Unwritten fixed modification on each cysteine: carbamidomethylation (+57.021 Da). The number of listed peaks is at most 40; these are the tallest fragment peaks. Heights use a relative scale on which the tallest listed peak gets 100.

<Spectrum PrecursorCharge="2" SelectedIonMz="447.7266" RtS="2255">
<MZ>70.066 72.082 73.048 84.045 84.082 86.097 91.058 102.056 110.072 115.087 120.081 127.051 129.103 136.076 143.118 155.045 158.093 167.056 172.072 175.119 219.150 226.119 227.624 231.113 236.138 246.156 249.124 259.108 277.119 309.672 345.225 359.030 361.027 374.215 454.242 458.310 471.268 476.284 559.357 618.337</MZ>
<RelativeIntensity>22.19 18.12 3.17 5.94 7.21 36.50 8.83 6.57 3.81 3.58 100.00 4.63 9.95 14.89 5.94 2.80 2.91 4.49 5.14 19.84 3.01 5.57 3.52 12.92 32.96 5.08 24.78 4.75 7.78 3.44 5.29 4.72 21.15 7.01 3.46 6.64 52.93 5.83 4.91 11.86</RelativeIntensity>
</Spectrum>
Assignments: P immonium at 70.066, E-H2O immonium at 84.045, a(1) at 102.056, F immonium at 120.081, y(1)-NH3 at 158.093, y(1) at 175.119, internal-PQ at 226.119, y(4)-NH3++ at 227.624, y(4)++ at 236.138, y(2) at 246.156, a(2) at 249.124, b(2)-H2O at 259.108, b(2) at 277.119, y(5)++ at 309.672, y(3) at 374.215, y(4)-NH3 at 454.242, y(4) at 471.268, y(5) at 618.337
Leading candidate: EFFPQAR (99%)
Modified residues: none | Elemental formula: C42H59N11O11 | Precursor mass error: -1.0 ppm | Neutral mass: 893.439 Da

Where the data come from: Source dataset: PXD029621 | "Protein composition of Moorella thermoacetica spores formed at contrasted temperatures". Sample from Moorella thermoacetica ATCC 39073. The proteins underwent trypsin digestion. Spectra were recorded on Exactive Plus using HCD fragmentation.